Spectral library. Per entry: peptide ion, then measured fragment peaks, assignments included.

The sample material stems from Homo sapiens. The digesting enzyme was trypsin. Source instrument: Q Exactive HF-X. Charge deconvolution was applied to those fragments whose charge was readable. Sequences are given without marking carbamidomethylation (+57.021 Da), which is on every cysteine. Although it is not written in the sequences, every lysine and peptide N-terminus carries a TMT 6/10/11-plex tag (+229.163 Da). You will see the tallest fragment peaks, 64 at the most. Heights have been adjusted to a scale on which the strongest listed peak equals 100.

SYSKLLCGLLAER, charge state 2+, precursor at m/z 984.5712
110.072 : 4
112.087 : 3 <immonium R-NH3>
116.071 : 2
120.081 : 2
136.076 : 3 <immonium Y>
155.126 : 5
156.124 : 4
158.093 : 3 <y1-NH3>
158.130 : 2
158.137 : 3
173.150 : 4
175.119 : 27 <y1>
176.160 : 2
186.153 : 3
188.160 : 3
230.171 : 39 <whole tag>
289.208 : 4 <a1>
304.163 : 2 <y2>
317.203 : 8 <b1>
331.144 : 2 <internal-LCG>
343.254 : 2
358.173 : 2 <y3-NH3>
375.200 : 3 <y3>
376.277 : 2
400.277 : 2
452.272 : 3 <a2>
458.283 : 2
480.267 : 4 <b2>
488.285 : 2 <y4>
499.345 : 2
567.299 : 2 <b3>
628.389 : 6
658.390 : 4 <y6>
818.421 : 4 <y7>
896.563 : 3 <a4>
924.558 : 6 <b4>
927.520 : 2
931.507 : 2 <y8>
932.509 : 2
976.072 : 4
1009.649 : 3 <a5>
1037.643 : 7 <b5>
1044.591 : 4 <y9>
1150.728 : 6 <b6>
1282.764 : 2 <a7>
1310.757 : 5 <b7>
1367.781 : 13 <b8>
1402.852 : 2
1453.874 : 9
1480.865 : 16 <b9>
1488.883 : 2 <y11>
1489.884 : 2 <y11 isotope>
1593.949 : 9 <b10>
1652.949 : 5
1665.989 : 6
1739.979 : 5
1794.005 : 6
1797.001 : 4
1811.015 : 14
1814.023 : 34
1878.136 : 2
1909.117 : 2
1952.122 : 9
1969.147 : 100
Confidence: 99%

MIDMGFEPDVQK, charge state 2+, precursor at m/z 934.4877
101.071 : 2 <immonium Q>
102.055 : 1 <immonium E>
110.072 : 11
120.081 : 6 <immonium F>
136.076 : 4
155.082 : 2
155.126 : 2
159.092 : 2
173.150 : 6
175.119 : 3
175.157 : 3
176.160 : 5
183.150 : 2
186.153 : 5
188.160 : 5
212.104 : 2
213.087 : 6 <internal-PD>
214.208 : 2
229.168 : 3
230.171 : 100 <whole tag>
248.181 : 3
284.159 : 2
304.097 : 1 <internal-DMG>
312.156 : 3 <internal-PDV>
313.244 : 3
329.181 : 3
333.217 : 19 <a1>
361.212 : 43 <b1>
376.277 : 29 <y1>
395.193 : 2
440.215 : 3 <internal-PDVQ>
446.301 : 5 <a2>
474.296 : 13 <b2>
487.309 : 4 <y2-NH3>
491.324 : 2
504.336 : 16 <y2>
517.338 : 2
589.323 : 50 <b3>
603.404 : 26 <y3>
605.352 : 2
658.358 : 3
661.367 : 2
692.369 : 2 <a4>
718.431 : 2 <y4>
720.365 : 8 <b4>
777.386 : 13 <b5>
815.485 : 32 <y5>
896.460 : 9 <a6>
916.578 : 3
924.455 : 11 <b6>
926.523 : 2 <y6-H2O>
944.528 : 4 <y6>
1025.502 : 5 <a7>
1053.498 : 18 <b7>
1091.596 : 2 <y7>
1148.619 : 6 <y8>
1265.576 : 9 <b9>
1279.657 : 7 <y9>
1364.645 : 2 <b10>
1394.686 : 3 <y10>
1507.771 : 3 <y11>
1709.843 : 3
1711.850 : 7
1867.974 : 24 <precursor>
Confidence: 99%

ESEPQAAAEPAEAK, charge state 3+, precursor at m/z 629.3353
101.071 : 6 <immonium Q>
102.055 : 8 <immonium E>
110.072 : 12
115.087 : 23 <internal-AA-CO>
116.071 : 3
136.076 : 3
141.103 : 17 <internal-PA-CO>
143.082 : 8 <internal-AA>
155.082 : 3
169.098 : 17 <internal-PA>
173.093 : 4 <internal-AE-CO>
173.150 : 3
175.119 : 9
176.160 : 2
181.098 : 3
188.160 : 2
198.124 : 3 <internal-PQ-CO>
201.088 : 12 <internal-AE>
209.093 : 3
214.119 : 3 <internal-AAA>
214.610 : 4
226.119 : 31 <internal-PQ>
230.171 : 44 <whole tag>
248.182 : 4
252.135 : 3
272.125 : 3 <internal-AAE>
297.157 : 6 <internal-PQA>
298.141 : 8 <internal-AEP>
313.672 : 5
331.219 : 3 <a1>
336.179 : 4
336.673 : 3
359.214 : 9 <b1>
368.194 : 2 <internal-PQAA>
369.178 : 3 <internal-AAEP>
376.277 : 33 <y1>
446.246 : 9 <b2>
447.314 : 45 <y2>
471.741 : 3
473.329 : 3
527.269 : 2
546.310 : 2
547.294 : 9 <a3>
557.278 : 5 <b3-H2O>
558.347 : 5 <y3-H2O>
575.289 : 100 <b3>
576.357 : 34 <y3>
647.395 : 30 <y4>
654.331 : 3 <b4-H2O>
672.341 : 9 <b4>
689.369 : 32
744.448 : 89 <y5>
772.406 : 13 <a5>
782.392 : 5 <b5-H2O>
800.401 : 82 <b5>
843.443 : 5 <a6>
854.412 : 5 <b6-NH3>
871.438 : 59 <b6>
942.476 : 5 <b7>
943.479 : 11
945.532 : 2
1013.513 : 8 <b8>
1142.556 : 5 <b9>
1757.123 : 2
Confidence: 99%

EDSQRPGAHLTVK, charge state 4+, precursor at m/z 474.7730
101.071 : 11 <immonium Q>
102.055 : 5 <immonium E>
110.072 : 98 <immonium H>
112.087 : 4 <immonium R-NH3>
115.087 : 4
120.081 : 5
136.076 : 5
155.082 : 3
158.093 : 3
173.129 : 6
173.150 : 4
175.119 : 13
187.145 : 3
214.927 : 6
217.138 : 5
230.171 : 71 <whole tag>
237.169 : 5
248.182 : 6
258.110 : 3
313.245 : 3
330.272 : 4
359.214 : 12 <b1>
376.277 : 96 <y1>
386.261 : 10
403.541 : 3
458.283 : 4
478.328 : 3
479.331 : 4
487.309 : 4
505.319 : 8
519.246 : 4
558.384 : 4 <y3-H2O>
561.276 : 4 <b3>
576.394 : 52 <y3>
582.815 : 3
584.365 : 3
586.377 : 4
604.387 : 3
689.479 : 10 <y4>
705.359 : 5
721.305 : 14
722.306 : 44
733.536 : 4
829.409 : 3
845.434 : 12 <b5>
881.607 : 3
961.648 : 6
999.510 : 14 <b7>
1022.487 : 7
1042.551 : 94 <a8>
1070.546 : 88 <b8>
1090.691 : 8
1107.088 : 3
1161.730 : 7
1162.593 : 4
1179.610 : 100
1190.589 : 3 <b9-NH3>
1208.608 : 71
1286.739 : 4
1292.695 : 5
1358.717 : 3
1404.726 : 4
2133.368 : 4
2216.404 : 3
Confidence: 99%